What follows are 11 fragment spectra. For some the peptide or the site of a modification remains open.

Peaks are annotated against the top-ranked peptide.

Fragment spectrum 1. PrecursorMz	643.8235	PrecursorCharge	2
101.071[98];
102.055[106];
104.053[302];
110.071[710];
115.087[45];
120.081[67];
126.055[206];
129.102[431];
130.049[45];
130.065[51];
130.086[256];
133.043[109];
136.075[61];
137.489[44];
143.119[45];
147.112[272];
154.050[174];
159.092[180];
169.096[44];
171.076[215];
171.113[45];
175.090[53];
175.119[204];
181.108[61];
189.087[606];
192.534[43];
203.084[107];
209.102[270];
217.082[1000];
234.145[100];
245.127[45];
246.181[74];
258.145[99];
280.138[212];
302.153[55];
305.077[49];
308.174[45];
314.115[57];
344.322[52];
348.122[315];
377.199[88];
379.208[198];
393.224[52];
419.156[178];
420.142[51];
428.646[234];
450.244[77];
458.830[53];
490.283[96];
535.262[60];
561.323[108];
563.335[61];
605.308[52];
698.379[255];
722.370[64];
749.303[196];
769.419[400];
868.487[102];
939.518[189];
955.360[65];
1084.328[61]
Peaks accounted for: 217.082 [b2+] | 110.071 [Imm-H] | 189.087 [a2+] | 129.102 [y1-H2O+] | 769.419 [y7+] | 348.122 [b3+] | 104.053 [Imm-M] | 147.112 [y1+] | 209.102 [internal AH] | 130.086 [y1-NH3+] | 698.379 [y6+] | 280.138 [internal AHA] | 379.208 [internal AVAH] | 939.518 [y9+] | 419.156 [b4+] | 561.323 [y5+] | 203.084 [internal MA] | 102.055 [Imm-E] | 868.487 [y8+] | 258.145 [y2-H2O+] | 490.283 [y4+] | 377.199 [y3+] | 181.108 [internal AH-CO] | 302.153 [internal MAV] | 175.090 [internal MA-CO] | 393.224 [internal AHAL] | 171.113 [internal AV] | 143.119 [internal AV-CO]
Rank 1: SEMAVAHALTEK
Assignment confidence: 99%
Backbone bonds with an ion: 9 of 11; Protein's organism: Homo sapiens; Stretches of unproven order: S1-E2, T10-E11

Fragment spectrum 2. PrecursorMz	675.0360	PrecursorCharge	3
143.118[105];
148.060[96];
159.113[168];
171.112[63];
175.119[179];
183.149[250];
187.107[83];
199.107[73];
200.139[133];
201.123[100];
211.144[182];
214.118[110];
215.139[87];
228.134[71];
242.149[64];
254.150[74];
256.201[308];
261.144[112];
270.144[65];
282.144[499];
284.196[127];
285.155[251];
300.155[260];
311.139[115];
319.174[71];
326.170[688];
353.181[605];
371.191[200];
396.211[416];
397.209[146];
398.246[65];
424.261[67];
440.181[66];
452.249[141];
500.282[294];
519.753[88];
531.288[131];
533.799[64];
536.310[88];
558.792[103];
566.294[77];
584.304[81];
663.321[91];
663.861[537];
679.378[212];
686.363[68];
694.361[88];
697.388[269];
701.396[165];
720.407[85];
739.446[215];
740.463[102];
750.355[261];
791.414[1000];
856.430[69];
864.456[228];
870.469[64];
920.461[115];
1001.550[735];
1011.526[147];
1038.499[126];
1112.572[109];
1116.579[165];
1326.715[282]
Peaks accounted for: 791.414 [y7+] | 1001.550 [y9+] | 326.170 [internal PLD] | 353.181 [b3-H2O+] | 663.861 [y12++] | 282.144 [b2-H2O+] | 396.211 [y7++] | 500.282 [y4+] | 1326.715 [y12+] | 697.388 [b6+] | 300.155 [b2+] | 285.155 [internal AVN] | 183.149 [internal IP-CO] | 679.378 [b6-H2O+] | 371.191 [b3+] | 211.144 [internal IP] | 1116.579 [y10+] | 452.249 [b4-H2O+] | 200.139 [internal KA] | 214.118 [internal VN] | 143.118 [internal AV-CO] | 558.792 [y10++] | 694.361 [y6+] | 536.310 [internal PLDPL] | 720.407 [y13++] | 584.304 [b5+] | 566.294 [b5-H2O+] | 319.174 [y5++] | 228.134 [internal NI] | 171.112 [internal AV]
Rank 1: [+42.0106]-EKAVNIPLDPLPGHPLRD
Assignment confidence: 98%
Backbone bonds with an ion: 10 of 17; Protein's organism: Homo sapiens; Stretches of unproven order: E1-K2, V4-N5, P7-L8, P10-L11, P15-D18

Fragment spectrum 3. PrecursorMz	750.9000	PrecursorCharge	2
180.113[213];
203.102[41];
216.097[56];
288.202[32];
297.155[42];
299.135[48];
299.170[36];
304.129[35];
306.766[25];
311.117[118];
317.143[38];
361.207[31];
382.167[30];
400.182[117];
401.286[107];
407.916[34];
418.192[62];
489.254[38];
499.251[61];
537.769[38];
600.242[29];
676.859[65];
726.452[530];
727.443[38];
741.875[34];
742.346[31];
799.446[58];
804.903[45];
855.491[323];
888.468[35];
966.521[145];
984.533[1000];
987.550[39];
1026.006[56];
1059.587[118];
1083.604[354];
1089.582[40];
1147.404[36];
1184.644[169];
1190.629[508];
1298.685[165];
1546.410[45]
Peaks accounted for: 984.533 [y8+] | 726.452 [y6+] | 1083.604 [y9+] | 855.491 [y7+] | 1184.644 [y10+] | 1298.685 [y11+] | 966.521 [y8-H2O+] | 400.182 [b4-H2O+] | 401.286 [y3+] | 418.192 [b4+] | 499.251 [b5-H2O+] | 216.097 [internal TN] | 299.135 [b3-H2O+] | 203.102 [b2+] | 317.143 [b3+] | 288.202 [y2+]
Rank 1: TTNTVEEPLDLIR
Assignment confidence: 99%
Backbone bonds with an ion: 8 of 12; Protein's organism: Homo sapiens; Stretches of unproven order: P8-D10, I12-R13

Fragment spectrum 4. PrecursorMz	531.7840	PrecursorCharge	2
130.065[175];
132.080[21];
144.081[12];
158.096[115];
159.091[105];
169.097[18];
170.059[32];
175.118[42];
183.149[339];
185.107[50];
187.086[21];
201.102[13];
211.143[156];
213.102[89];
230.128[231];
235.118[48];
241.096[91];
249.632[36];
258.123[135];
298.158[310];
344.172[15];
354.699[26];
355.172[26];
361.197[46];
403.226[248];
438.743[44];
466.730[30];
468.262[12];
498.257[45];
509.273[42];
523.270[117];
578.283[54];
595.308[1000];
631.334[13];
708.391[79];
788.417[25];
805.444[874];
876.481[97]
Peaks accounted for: 595.308 [y4+] | 805.444 [y6+] | 183.149 [internal PL-CO] | 298.158 [y4++] | 403.226 [y6++] | 230.128 [a2+] | 211.143 [internal PL] | 258.123 [b2+] | 523.270 [prec-NH3++] | 159.091 [Imm-W] | 876.481 [y7+] | 708.391 [y5+] | 578.283 [y4-NH3+] | 235.118 [internal PH] | 361.197 [y2+] | 498.257 [y3+] | 438.743 [y7++] | 175.118 [y1+] | 355.172 [b3+] | 354.699 [y5++] | 788.417 [y6-NH3+] | 169.097 [internal AP] | 344.172 [y2-NH3+] | 631.334 [internal PLPHW] | 468.262 [b4+]
Rank 1: WAPLPHWR
Assignment confidence: 99%
Backbone bonds with an ion: 7 of 7; Protein's organism: Homo sapiens; Stretches of unproven order: none

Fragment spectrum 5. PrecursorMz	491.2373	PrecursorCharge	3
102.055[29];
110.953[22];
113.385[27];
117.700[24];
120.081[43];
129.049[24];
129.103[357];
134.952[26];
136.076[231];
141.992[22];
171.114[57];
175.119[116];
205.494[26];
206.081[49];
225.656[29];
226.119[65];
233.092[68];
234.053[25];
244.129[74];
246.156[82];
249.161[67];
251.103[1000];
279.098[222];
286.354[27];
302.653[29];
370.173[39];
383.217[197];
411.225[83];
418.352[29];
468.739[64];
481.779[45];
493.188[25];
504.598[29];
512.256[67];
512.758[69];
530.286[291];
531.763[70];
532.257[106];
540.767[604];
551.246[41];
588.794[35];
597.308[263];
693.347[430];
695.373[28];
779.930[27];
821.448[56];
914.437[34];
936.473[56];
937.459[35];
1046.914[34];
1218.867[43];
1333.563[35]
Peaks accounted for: 251.103 [a2+] | 540.767 [y9++] | 693.347 [y5+] | 530.286 [y4+] | 597.308 [y10++] | 136.076 [Imm-Y] | 279.098 [b2+] | 383.217 [y3+] | 175.119 [y1+] | 532.257 [y9-NH3++] | 411.225 [y6++] | 246.156 [y2+] | 244.129 [internal DK] | 531.763 [y9-H2O++] | 512.758 [y8++ isotope] | 512.256 [y8++] | 468.739 [y7++] | 171.114 [internal IG] | 936.473 [y7+] | 821.448 [y6+] | 120.081 [Imm-F] | 588.794 [y10-NH3++]
Rank 1: N[+0.9840]YIGSDKYFHAR
Assignment confidence: 99%
Backbone bonds with an ion: 10 of 11; Stretches of unproven order: N1-Y2

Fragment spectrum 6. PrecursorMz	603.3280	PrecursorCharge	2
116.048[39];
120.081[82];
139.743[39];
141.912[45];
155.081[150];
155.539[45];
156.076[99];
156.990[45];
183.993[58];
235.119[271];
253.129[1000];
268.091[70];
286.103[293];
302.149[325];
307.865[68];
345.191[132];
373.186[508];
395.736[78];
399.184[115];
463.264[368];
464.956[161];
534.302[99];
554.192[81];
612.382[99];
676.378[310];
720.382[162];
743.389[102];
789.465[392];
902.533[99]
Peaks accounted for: 253.129 [y2+] | 373.186 [b4+] | 463.264 [y4+] | 302.149 [b3+] | 235.119 [y2-H2O+] | 720.382 [y6+] | 155.081 [b2+] | 345.191 [a4+] | 743.389 [b7+] | 156.076 [y1+] | 534.302 [y5+] | 120.081 [Imm-F]
Rank 1: PGFAIWAPLPH
Assignment confidence: 99%
Backbone bonds with an ion: 8 of 10; Protein's organism: Homo sapiens; Stretches of unproven order: P1-G2, P8-L9

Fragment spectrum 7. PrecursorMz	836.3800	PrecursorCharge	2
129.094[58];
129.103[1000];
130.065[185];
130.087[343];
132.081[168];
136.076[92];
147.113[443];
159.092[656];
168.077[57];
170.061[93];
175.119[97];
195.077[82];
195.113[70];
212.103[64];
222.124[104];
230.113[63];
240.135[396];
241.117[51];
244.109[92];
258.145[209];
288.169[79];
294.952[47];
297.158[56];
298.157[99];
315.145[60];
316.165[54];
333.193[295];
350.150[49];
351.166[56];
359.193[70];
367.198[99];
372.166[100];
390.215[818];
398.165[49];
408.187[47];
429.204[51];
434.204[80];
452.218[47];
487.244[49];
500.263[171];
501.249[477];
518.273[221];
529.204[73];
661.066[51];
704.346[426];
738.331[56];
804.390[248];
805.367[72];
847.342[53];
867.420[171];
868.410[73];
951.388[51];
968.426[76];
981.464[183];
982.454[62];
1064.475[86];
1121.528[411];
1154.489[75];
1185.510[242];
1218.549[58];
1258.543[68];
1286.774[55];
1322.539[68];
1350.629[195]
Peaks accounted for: 129.103 [y1-H2O+] | 390.215 [y3+] | 159.092 [Imm-W] | 501.249 [y4-NH3+] | 147.113 [y1+] | 704.346 [y5+] | 240.135 [b2-H2O+] | 130.087 [y1-NH3+] | 333.193 [y2+] | 804.390 [prec-CH4SO++] | 1185.510 [y9+] | 518.273 [y4+] | 258.145 [b2+] | 1350.629 [y11-CH4SO+] | 981.464 [y7+] | 500.263 [y4-H2O+] | 867.420 [y6+] | 372.166 [internal WQG] | 136.076 [Imm-Y] | 244.109 [internal GW] | 434.204 [y6++] | 968.426 [b8+] | 1154.489 [b9+] | 805.367 [b7+] | 359.193 [b3+] | 1322.539 [b11-NH3+] | 212.103 [internal TQ-H2O] | 230.113 [internal TQ] | 315.145 [internal WQ] | 1218.549 [b10-CH4SO+] | 316.165 [y2-NH3+] | 241.117 [b2-NH3+] | 951.388 [b8-NH3+] | 350.150 [internal YW] | 487.244 [b4+]
Rank 1: KETQGM[+15.9949]NYWQGWK
Assignment confidence: 99%
Backbone bonds with an ion: 10 of 12; Stretches of unproven order: K1-E2, G5-M6

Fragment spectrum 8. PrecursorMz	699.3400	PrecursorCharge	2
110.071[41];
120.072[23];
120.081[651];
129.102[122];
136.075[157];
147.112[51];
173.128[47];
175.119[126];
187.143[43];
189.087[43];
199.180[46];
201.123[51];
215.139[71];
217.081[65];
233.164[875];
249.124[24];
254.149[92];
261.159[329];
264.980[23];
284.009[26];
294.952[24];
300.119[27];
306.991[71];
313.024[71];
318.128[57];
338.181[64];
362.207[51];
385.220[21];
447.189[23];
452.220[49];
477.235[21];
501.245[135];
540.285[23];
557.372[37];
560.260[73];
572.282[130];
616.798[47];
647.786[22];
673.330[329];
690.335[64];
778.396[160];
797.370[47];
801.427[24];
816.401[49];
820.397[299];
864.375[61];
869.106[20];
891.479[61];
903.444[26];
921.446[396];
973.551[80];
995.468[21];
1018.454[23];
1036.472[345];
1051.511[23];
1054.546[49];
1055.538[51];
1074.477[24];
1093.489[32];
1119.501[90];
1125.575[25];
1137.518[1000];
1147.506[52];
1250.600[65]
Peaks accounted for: 1137.518 [y9+] | 233.164 [a2+] | 120.081 [Imm-F] | 921.446 [y7+] | 1036.472 [y8+] | 673.330 [y5+] | 261.159 [b2+] | 820.397 [y6+] | 136.075 [Imm-Y] | 501.245 [y3+] | 572.282 [y4+] | 175.119 [y1+] | 1119.501 [y9-H2O+] | 560.260 [y9-H2O++] | 215.139 [internal LT] | 217.081 [internal TD] | 1250.600 [y10+] | 338.181 [y2+] | 690.335 [prec-H2O++] | 318.128 [internal TDT] | 362.207 [b3+] | 452.220 [y7-H2O++] | 616.798 [y10-H2O++] | 189.087 [internal TD-CO] | 187.143 [internal LT-CO] | 300.119 [internal TDT-H2O] | 249.124 [internal TF] | 1018.454 [y8-H2O+] | 477.235 [b4+]
Rank 1: FLTDTFTAYYR
Assignment confidence: 99%
Backbone bonds with an ion: 10 of 10; Protein's organism: Homo sapiens; Stretches of unproven order: none

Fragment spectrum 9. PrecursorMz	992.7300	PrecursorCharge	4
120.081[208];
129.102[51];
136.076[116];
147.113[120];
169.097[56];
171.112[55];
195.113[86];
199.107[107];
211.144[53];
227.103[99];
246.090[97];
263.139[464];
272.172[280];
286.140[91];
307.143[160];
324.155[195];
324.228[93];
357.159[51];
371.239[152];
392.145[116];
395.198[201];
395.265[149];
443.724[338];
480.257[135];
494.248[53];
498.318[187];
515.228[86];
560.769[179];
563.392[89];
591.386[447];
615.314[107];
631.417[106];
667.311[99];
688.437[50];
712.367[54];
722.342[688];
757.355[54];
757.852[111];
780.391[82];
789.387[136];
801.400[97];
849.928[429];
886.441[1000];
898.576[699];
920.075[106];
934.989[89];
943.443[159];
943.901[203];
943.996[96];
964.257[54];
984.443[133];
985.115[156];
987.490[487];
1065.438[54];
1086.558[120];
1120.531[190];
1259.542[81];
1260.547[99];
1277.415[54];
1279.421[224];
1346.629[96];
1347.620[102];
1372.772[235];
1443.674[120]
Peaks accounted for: 886.441 [y8+] | 987.490 [y9+] | 849.928 [y16++] | 443.724 [y8++] | 120.081 [Imm-F] | 395.198 [y7++] | 789.387 [y7+] | 480.257 [y4+] | 1086.558 [y10+] | 136.076 [Imm-Y] | 615.314 [internal PPYSAV] | 667.311 [b6-NH3+] | 801.400 [y15++] | 286.140 [internal SPT] | 494.248 [y9++]
Rank 1: [+42.0106]-QPATPFSPTRNMTSPIADFPAPPPYSAVTPPPDAFSR
Assignment confidence: 60%

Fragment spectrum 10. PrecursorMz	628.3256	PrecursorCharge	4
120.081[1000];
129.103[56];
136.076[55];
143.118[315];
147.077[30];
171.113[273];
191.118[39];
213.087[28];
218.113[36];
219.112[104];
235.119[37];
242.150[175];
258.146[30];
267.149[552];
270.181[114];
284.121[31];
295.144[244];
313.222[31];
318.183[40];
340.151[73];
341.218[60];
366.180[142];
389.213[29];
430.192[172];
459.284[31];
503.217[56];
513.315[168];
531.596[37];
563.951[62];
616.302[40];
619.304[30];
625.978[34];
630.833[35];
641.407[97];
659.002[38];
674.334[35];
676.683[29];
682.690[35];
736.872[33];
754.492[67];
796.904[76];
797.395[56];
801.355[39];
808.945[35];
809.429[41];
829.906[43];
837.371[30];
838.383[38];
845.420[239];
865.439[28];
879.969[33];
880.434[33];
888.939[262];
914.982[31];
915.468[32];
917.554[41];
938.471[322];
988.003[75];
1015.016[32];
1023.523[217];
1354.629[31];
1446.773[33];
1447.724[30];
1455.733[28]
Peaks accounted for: 120.081 [Imm-F] | 267.149 [a2+] | 938.471 [y16++] | 143.118 [internal AV-CO] | 171.113 [internal AV] | 888.939 [y15++] | 295.144 [b2+] | 845.420 [y14++] | 1023.523 [y18++] | 242.150 [internal AVA] | 430.192 [y4+] | 366.180 [b3+] | 270.181 [internal VAV] | 219.112 [internal FA] | 796.904 [y13++] | 988.003 [y17++] | 563.951 [y14+++] | 341.218 [internal AVAV] | 318.183 [internal FAV] | 801.355 [y7+] | 191.118 [internal FA-CO] | 659.002 [y17+++] | 531.596 [y13+++] | 235.119 [internal PH] | 218.113 [y2+] | 682.690 [y18+++] | 625.978 [y16+++] | 880.434 [y15-NH3++] | 1015.016 [y18-NH3++] | 284.121 [internal PDA] | 147.077 [y1+] | 213.087 [internal PD] | 1455.733 [y12+]
Rank 1: FFAVAVVSPHTFHLRPHHPDAQ
Assignment confidence: 99%
Backbone bonds with an ion: 13 of 21; Protein's organism: Homo sapiens; Stretches of unproven order: T11-R15, P16-H18, P19-D20

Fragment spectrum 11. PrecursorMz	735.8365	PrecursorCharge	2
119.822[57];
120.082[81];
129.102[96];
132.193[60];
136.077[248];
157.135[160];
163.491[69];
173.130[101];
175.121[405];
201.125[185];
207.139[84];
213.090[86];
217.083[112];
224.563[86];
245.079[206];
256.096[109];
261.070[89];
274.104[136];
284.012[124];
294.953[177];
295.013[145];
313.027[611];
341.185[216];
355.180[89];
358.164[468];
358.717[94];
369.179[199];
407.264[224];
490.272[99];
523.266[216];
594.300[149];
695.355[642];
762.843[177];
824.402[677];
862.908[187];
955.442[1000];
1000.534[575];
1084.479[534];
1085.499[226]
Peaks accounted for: 955.442 [y8+] | 824.402 [y7+] | 695.355 [y6+] | 1084.479 [y9+] | 175.121 [y1+] | 523.266 [y4+] | 369.179 [b4-H2O+] | 201.125 [internal SL] | 594.300 [y5+] | 274.104 [b3+] | 256.096 [b3-H2O+] | 173.130 [internal SL-CO] | 120.082 [Imm-F]
Rank 1: EGSLEMETAFNSR
Assignment confidence: 99%
Backbone bonds with an ion: 8 of 12; Protein's organism: Homo sapiens; Stretches of unproven order: E1-S3, F10-S12

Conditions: Origin (species): Homo sapiens. These are HCD spectra.